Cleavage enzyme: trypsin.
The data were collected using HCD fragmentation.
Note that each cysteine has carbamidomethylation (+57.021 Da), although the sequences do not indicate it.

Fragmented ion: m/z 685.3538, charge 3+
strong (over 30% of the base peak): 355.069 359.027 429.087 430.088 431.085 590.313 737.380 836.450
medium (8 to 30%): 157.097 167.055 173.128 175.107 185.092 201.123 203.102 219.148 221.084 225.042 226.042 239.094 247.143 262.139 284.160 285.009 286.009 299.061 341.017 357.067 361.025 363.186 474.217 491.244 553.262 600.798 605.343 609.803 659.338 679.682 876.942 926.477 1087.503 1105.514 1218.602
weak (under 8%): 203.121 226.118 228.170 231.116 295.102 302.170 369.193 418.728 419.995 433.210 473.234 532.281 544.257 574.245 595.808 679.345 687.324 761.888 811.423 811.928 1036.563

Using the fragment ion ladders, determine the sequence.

In neutral form, the 3+ precursor at m/z 685.3538 has a mass of 2053.040 Da.

From the C-terminus, the y series, with water plus one proton (19.018) as its origin:
y2 262.139: +243.121 = a gap that may be D + K, or R + S (this step gives no order)
y3 363.186: +101.047 = T
y4 491.244: +128.058 = Q
y5 590.313: +99.069 = V
y6 737.380: +147.067 = F
y7 836.450: +99.070 = V
y9 1036.563: +200.113 = a gap that may be L/I + S, or T + V (this step gives no order)
MH+ minus the last y ion: 1017.48 = unidentified residues

b ladder (N-terminus first), start = proton (1.007):
b2 203.102: +202.095 = a gap that may be A + M, or T + T (this step gives no order)
b3 302.170: +99.068 = V
b4 433.210: +131.040 = M
b5 532.281: +99.071 = V
b 1105.514: +573.233 = unidentified residues
b 1218.602: +113.088 = L/I

Given the precursor mass, the b ion at 532.281 and the y ion at 1036.563 break bonds that are 486.21 apart: unidentified residues
Given the precursor mass, the b ion at 1105.514 and the y ion at 1036.563 break bonds that are 87.02 apart: S

These steps get as far as (202.095 Da)VMV(486.21 Da)SLVFVQT(243.121 Da), leaving the gaps open. Leu and Ile weigh the same, so both are written L.

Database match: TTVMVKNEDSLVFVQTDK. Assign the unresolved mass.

Gap 202.095 -> TT (202.095)
Gap 486.21 -> KNED (486.207)
Gap 243.121 -> DK (243.122)
Whole peptide: calculated 2053.040 Da, measured 2053.040.

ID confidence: confident, 99%
Peak labels:
| m/z | ion |
|---|---|
| 262.139 | y2 |
| 363.186 | y3 |
| 491.244 | y4 |
| 590.313 | y5 |
| 737.380 | y6 |
| 369.193 | y6++ |
| 836.450 | y7 |
| 418.728 | y7++ |
| 1036.563 | y9 |
| 761.888 | y13++ |
| 811.423 | y14++ |
| 876.942 | y15++ |
| 926.477 | y16++ |
| 203.102 | b2 |
| 302.170 | b3 |
| 433.210 | b4 |
| 532.281 | b5 |
| 1105.514 | b10 |
| 553.262 | b10++ |
| 1218.602 | b11 |
| 609.803 | b11++ |
| 659.338 | b12++ |
| 473.234 | y4-H2O |
| 474.217 | y4-NH3 |
| 185.092 | b2-H2O |
| 284.160 | b3-H2O |
| 1087.503 | b10-H2O |
| 544.257 | b10-H2O++ |
| 600.798 | b11-H2O++ |
| 175.107 | a2 |
| 679.345 | prec-H2O+++ |
| 679.682 | prec-NH3+++ |
| 173.128 | TV-CO internal |
| 201.123 | TV internal |
| 203.121 | VM-CO internal |
| 219.148 | VF-CO internal |
| 228.170 | VK internal |
| 231.116 | VM internal |
| 247.143 | VF internal |
| 811.928 | y14++ iso1 |